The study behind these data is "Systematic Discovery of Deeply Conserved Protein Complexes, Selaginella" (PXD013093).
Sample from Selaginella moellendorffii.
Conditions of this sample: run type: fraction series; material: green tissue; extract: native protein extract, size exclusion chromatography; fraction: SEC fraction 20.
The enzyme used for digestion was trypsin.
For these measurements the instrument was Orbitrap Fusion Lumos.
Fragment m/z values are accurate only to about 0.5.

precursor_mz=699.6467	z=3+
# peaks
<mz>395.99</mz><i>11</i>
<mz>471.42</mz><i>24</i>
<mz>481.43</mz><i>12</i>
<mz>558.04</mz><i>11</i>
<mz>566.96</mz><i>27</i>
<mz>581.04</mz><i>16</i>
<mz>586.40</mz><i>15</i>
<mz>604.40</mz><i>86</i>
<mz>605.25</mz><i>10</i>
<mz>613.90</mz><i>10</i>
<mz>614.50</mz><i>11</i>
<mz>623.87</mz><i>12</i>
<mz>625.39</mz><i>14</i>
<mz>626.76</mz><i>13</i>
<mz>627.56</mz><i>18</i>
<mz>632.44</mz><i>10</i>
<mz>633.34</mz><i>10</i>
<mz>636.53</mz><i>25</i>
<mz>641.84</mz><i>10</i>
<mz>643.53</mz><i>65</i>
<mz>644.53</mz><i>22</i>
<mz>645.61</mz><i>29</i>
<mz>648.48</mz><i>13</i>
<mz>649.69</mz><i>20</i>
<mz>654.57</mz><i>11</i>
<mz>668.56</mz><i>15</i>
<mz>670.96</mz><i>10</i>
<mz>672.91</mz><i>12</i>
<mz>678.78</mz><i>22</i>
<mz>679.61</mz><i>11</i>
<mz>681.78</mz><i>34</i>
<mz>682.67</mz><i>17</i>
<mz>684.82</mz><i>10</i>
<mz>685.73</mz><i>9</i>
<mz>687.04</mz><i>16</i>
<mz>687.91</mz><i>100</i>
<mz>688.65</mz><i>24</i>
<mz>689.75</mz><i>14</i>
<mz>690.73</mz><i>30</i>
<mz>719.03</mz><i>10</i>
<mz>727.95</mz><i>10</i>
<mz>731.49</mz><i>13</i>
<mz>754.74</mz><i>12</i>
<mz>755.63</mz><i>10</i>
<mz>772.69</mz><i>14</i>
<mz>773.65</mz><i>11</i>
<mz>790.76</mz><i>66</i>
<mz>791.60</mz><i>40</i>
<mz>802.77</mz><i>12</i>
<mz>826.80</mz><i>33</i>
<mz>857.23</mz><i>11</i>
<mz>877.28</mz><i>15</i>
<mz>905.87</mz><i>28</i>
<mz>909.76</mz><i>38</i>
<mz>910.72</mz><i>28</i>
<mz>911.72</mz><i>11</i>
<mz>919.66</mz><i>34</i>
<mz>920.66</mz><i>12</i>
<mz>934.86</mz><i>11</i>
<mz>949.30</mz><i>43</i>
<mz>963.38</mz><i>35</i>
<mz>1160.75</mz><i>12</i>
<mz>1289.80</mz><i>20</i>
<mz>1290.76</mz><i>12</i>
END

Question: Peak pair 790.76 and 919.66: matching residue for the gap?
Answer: It works out to 128.90, which fits glutamate (E) (residue mass 129.04).

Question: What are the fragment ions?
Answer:
- 395.99: y(7)(2+)
- 471.42: y(4)
- 581.04: b(11)-18(2+)
- 586.40: y(5)
- 604.40: y(16)(3+)
- 643.53: y(6)
- 644.53: y(6) isotope
- 645.61: b(12)-18(2+)
- 654.57: b(12)(2+)
- 727.95: b(13)(2+)
- 790.76: y(7)
- 791.60: y(7) isotope
- 826.80: y(14)(2+)
- 877.28: y(15)(2+)
- 905.87: y(16)(2+)
- 919.66: y(8)
- 920.66: y(8) isotope
- 949.30: y(17)(2+)

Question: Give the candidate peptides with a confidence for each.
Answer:
1) EASGTAYM[Oxidation]HDVEFGDPVQK | 0.99

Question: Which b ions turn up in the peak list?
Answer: b12 and b13.

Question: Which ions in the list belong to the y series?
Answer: y4, y5, y6, y7, y8, y14, y15, y16 and y17.

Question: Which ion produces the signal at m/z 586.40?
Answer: m/z 586.40 represents y(5), namely the last 5 residues (DPVQK), charge 1+.